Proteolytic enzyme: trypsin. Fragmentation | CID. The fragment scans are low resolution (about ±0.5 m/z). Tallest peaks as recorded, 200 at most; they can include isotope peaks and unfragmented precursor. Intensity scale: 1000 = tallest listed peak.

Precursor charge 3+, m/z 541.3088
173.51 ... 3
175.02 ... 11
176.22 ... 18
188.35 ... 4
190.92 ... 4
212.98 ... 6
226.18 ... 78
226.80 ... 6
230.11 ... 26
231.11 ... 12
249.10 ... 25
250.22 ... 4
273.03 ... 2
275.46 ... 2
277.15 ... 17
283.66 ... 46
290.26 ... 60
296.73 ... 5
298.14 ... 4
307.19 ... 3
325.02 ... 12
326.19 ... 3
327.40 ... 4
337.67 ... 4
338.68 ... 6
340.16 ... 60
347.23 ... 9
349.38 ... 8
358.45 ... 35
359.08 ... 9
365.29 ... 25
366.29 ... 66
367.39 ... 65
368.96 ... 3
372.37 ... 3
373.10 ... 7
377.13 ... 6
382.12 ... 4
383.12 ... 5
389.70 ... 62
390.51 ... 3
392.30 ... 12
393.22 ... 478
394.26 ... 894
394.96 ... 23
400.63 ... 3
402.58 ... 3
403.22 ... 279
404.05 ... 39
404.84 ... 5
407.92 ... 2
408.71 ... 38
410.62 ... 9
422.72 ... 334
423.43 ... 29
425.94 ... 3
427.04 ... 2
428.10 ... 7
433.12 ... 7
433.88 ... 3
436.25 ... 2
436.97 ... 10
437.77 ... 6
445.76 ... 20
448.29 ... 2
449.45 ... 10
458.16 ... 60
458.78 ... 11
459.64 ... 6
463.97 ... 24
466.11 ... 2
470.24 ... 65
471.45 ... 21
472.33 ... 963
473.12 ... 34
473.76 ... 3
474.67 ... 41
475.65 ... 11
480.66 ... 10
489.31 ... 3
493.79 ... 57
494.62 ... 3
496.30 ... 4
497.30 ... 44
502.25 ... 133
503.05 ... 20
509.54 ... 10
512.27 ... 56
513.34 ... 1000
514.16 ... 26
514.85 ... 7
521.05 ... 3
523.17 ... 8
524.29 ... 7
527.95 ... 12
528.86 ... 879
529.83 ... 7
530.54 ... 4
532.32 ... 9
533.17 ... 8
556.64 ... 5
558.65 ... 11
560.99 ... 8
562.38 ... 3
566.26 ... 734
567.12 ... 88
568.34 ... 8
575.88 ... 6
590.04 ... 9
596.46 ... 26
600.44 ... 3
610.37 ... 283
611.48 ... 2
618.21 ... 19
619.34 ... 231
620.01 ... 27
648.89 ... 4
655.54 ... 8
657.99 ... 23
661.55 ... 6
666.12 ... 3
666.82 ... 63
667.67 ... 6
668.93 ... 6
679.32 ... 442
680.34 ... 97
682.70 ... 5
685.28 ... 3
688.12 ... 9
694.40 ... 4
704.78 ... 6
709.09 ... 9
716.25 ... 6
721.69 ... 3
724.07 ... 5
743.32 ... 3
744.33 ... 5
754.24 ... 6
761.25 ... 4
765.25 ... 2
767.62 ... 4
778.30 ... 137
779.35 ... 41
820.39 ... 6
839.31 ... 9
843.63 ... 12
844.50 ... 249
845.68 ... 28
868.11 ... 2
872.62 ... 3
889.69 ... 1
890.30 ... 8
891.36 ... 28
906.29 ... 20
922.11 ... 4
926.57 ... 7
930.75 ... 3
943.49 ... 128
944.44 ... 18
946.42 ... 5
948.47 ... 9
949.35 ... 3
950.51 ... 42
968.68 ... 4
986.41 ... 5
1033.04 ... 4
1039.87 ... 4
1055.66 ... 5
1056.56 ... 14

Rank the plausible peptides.
(+229.16)-LEFPQVLYLDR (near certain, 99%)

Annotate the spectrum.
b6^2+ or b2 472.33; b7^2+ 528.86; y4 566.26; y5 679.32; b5^2+ 422.72; b8^2+ 610.37; y3 403.22; b5 844.50; b3 619.34; y6 778.30; y8^2+ 502.25; b6 943.49; y5 isotope 680.34; y4 isotope 567.12; y6^2+ 389.70; y5^2+ 340.16; y2 290.26; y4^2+ 283.66; y6 isotope 779.35; y3 isotope 404.05; b5 isotope 845.68; b9-H2O^2+ 657.99; b6 isotope 944.44

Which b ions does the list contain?
b3, b5, b6, b7 and b8.